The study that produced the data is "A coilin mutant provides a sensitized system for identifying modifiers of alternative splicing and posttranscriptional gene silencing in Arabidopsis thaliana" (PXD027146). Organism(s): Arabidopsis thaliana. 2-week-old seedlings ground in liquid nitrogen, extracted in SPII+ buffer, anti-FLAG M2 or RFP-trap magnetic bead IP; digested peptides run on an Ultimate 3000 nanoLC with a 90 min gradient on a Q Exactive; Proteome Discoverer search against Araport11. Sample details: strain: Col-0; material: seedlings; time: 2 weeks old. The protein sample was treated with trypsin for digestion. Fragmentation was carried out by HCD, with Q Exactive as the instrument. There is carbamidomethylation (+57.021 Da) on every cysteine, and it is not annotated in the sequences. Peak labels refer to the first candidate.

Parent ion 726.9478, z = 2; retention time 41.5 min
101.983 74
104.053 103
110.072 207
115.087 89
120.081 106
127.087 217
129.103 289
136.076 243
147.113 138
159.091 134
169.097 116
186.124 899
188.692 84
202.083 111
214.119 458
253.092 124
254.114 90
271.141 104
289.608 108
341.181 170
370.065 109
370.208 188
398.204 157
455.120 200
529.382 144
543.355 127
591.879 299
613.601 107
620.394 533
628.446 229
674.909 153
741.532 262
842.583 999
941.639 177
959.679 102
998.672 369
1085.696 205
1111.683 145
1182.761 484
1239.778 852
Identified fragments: 147.113 y(1)+, 529.382 y(4)+, 628.446 y(5)+, 741.532 y(6)+, 842.583 y(7)+, 941.639 y(8)+, 998.672 y(9)+, 1085.696 y(10)+, 543.355 y(10)++, 1182.761 y(11)+, 591.879 y(11)++, 1239.778 y(12)+, 620.394 y(12)++, 214.119 b(2)+, 271.141 b(3)+, 129.103 y(1)-H2O+, 254.114 b(3)-NH3+, 186.124 a(2)+, 341.181 int VGPS
Hits:
  NVGPSGVTIVIIRK (99%)
Precursor error: -0.9 ppm
Share of listed intensity explained: 70%
Cleavages seen: 10 of 13
Precursor neutral mass: 1451.881 Da